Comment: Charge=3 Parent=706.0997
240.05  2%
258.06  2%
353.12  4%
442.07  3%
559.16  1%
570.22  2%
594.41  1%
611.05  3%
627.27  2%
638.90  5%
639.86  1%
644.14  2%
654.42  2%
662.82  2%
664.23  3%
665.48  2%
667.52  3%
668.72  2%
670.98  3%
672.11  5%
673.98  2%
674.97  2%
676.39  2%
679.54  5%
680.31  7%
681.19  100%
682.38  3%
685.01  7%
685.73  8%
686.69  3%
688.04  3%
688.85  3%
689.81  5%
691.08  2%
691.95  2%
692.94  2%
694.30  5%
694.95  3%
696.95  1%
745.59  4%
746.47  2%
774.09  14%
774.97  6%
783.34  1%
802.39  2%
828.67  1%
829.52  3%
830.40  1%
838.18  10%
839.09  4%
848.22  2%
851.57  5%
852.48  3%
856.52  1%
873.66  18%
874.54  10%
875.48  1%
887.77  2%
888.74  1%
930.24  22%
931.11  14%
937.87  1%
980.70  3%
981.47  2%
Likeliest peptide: [Carbamidomethyl]-VTIAQGGVLPNIQAVLLPKK [very low, 35%]
Neutral mass: 2115.277 Da
Ion assignments: 930.24 = y18^2, 873.66 = y17^2, 774.09 = y15^2, 838.18 = y16^2, 679.54 = y6-H2O, 745.59 = y14^2, 980.70 = y19^2

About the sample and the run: Conditions of this sample: material: liver. Protein cleavage by trypsin. Fragmentation was done with CID. Expect fragment mass errors of up to 0.5 m/z.